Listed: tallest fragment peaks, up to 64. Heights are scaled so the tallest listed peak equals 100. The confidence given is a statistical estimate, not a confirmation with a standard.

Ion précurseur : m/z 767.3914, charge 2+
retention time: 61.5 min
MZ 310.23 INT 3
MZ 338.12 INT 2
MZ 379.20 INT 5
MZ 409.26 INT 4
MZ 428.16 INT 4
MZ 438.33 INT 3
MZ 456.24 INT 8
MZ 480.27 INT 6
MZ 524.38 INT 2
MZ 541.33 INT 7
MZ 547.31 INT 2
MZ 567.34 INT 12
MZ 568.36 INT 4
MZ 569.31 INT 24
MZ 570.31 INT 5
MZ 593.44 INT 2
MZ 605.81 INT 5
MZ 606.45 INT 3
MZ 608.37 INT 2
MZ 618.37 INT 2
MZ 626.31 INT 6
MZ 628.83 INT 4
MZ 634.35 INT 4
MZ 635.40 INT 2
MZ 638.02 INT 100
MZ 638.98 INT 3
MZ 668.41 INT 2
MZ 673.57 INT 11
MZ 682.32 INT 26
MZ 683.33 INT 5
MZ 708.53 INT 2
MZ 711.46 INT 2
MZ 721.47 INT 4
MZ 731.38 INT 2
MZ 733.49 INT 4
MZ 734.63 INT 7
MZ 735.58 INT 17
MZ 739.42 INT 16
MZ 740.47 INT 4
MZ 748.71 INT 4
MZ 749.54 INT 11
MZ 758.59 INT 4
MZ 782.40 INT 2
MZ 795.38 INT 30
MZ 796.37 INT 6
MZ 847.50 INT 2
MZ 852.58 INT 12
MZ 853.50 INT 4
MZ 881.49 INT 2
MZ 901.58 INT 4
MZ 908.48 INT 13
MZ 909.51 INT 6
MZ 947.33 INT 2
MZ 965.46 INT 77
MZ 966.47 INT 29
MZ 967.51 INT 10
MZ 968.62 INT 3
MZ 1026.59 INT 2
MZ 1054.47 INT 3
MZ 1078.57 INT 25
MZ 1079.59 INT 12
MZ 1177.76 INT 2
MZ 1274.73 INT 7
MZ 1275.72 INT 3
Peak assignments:
379.20 y3
480.27 y4
567.34 y5
682.32 y6
795.38 y7
908.48 y8
965.46 y9
1078.57 y10
1177.76 y11
1274.73 y12
638.02 y12(2+)
673.57 y13(2+)
456.24 b5
569.31 b6
626.31 b7
739.42 b8
852.58 b9
438.33 b5-18
608.37 b7-18
721.47 b8-18
428.16 a5
541.33 a6
711.46 a8
1026.59 a11
568.36 y5 13C
570.31 b6 13C
683.33 y6 13C
740.47 b8 13C
796.37 y7 13C
853.50 b9 13C
909.51 y8 13C
966.47 y9 13C
1079.59 y10 13C
1275.72 y12 13C
Peptide call: MGAPVIGLIDSTGM(+15.99)R (prob. 99%)
Modifications: oxidation on M14 | Chemical formula: C64H112N18O21S2 | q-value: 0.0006 | Source protein: Acetyl-CoA carboxylase, carboxyltransferase component (SAMN02745229_02303, A0A1M5ZIK5) | Location: 90-104 | Neutral mass: 1532.768 Da | Order taken from the database: M1-G2, G13-R15

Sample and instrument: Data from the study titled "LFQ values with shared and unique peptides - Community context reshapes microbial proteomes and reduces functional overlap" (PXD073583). Experimental condition: medium: YCFA medium. Enzyme used for proteolysis: trypsin. Precursors were fragmented using CID. Fragment tolerance: 0.5 m/z.